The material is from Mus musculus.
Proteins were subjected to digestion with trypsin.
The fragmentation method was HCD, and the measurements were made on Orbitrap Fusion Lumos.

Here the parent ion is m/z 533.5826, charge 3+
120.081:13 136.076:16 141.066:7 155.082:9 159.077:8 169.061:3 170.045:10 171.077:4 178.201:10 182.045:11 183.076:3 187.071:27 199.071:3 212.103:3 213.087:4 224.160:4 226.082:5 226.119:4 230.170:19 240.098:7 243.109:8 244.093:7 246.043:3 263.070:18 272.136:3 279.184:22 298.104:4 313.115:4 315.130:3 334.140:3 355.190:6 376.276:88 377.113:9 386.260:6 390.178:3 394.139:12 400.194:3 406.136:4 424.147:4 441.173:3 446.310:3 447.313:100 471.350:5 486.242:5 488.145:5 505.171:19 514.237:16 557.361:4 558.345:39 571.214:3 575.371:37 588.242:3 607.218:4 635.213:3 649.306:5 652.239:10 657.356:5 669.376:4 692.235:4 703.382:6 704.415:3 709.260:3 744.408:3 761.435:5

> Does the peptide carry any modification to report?
Yep: oxidation on M2 and a TMT 6/10/11-plex tag on K12.

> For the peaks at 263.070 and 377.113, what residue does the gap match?
Measured gap 114.043 versus residue mass 114.043: a match to asparagine (N).

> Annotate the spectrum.
y1 376.28
y2 447.31
y2 2+ 224.16
y3 575.37
y4 704.42
y5 761.44
b2 263.07
b3 377.11
b4 505.17
b5 652.24
b6 709.26
y3-H2O 557.36
y3-NH3 558.35
y5-NH3 744.41
b2-CH4SO 199.07
b3-CH4SO 313.12
b4-CH4SO 441.17
b4-NH3 488.15
b5-CH4SO 588.24
b5-NH3 635.21
b6-NH3 692.24
internal GE-CO 159.08
internal GE-H2O 169.06
internal GE 187.07
internal GEG-H2O 226.08
internal NQ 243.11
internal GEG 244.09
internal GEQ 315.13
internal FGE 334.14
internal NQF 390.18
Imm-F 120.08
whole tag 230.17

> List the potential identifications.
* DM(+15.99)NQFGEGEQAK(+229.16) [0.99]

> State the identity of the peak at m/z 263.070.
That peak, m/z 263.070, is b2: the first 2 residues (DM), charge 1+.

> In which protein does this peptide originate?
Vigilin (Hdlbp, Q8VDJ3), residues 91 to 102.

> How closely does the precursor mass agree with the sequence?
Error in ppm: +0.9 (calculated m/z 533.5821).